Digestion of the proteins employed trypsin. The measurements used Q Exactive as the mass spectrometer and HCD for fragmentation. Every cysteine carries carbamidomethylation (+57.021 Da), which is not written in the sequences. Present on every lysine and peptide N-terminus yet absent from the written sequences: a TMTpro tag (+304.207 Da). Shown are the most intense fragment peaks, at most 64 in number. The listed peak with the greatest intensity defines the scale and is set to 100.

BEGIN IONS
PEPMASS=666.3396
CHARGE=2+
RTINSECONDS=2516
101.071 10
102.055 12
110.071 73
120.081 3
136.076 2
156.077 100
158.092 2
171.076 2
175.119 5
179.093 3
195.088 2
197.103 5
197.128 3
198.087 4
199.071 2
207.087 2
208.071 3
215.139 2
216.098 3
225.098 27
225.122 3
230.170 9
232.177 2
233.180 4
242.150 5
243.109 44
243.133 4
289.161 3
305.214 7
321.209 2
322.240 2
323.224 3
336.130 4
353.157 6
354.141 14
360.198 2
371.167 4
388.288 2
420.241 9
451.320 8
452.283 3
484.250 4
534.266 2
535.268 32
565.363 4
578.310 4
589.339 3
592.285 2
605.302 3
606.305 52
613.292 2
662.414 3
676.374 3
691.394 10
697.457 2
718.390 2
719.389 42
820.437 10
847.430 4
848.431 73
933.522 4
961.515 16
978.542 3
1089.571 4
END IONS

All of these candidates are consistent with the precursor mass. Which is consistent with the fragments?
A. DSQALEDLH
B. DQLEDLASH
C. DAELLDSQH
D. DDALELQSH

Select D (DDALELQSH).

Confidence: 0.99
Interpreted peaks: 156.077 y1, 848.431 b5, 110.071 Imm-H, 606.305 b3, 243.109 y2, 719.389 b4, 535.268 b2, 225.098 y2-H2O, 961.515 b6, 354.141 y3-NH3, 102.055 Imm-E, 691.394 a4, 820.437 a5, 101.071 Imm-Q, 420.241 b1, 305.214 intact tag, 353.157 y3-H2O, 242.150 internal LQ, 371.167 y3, 484.250 y4, 1089.571 b7, 933.522 a6, 578.310 a3, 243.133 internal LE, 198.087 internal QS-H2O, 216.098 internal QS, 225.122 internal LE-H2O, 613.292 y5, 215.139 internal LE-CO